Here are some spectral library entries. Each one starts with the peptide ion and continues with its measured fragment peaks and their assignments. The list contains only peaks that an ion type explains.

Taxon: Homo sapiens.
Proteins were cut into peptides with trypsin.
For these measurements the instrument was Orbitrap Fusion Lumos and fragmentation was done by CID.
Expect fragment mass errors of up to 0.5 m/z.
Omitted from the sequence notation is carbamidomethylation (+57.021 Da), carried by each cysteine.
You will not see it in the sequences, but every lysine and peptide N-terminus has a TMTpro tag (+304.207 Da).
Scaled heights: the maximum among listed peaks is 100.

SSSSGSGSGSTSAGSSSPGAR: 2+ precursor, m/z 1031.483
400.37 19 y4
479.45 12 b2
487.39 9 y5
566.29 11 b3
653.36 10 b4
718.43 21 y8
789.49 13 y9
854.55 10 b7
876.42 16 y10
941.37 18 b8
977.43 27 y11
998.51 27 b9
1022.66 100 prec-H2O^2
1085.59 10 b10
1121.54 23 y13
1186.56 16 b11
1208.57 9 y14
1265.67 22 y15
1273.75 11 b12
1344.79 23 b13
1409.86 25 y17
1488.73 10 b15
1496.84 24 y18
1557.83 8 b16-H2O
1575.85 11 b16
1583.78 18 y19
1644.70 12 b17-H2O
1662.82 28 b17
1670.77 23 y20
1671.64 11 y20+i
1887.85 17 b20
1888.71 8 b20+i
Estimated confidence: very high, 99%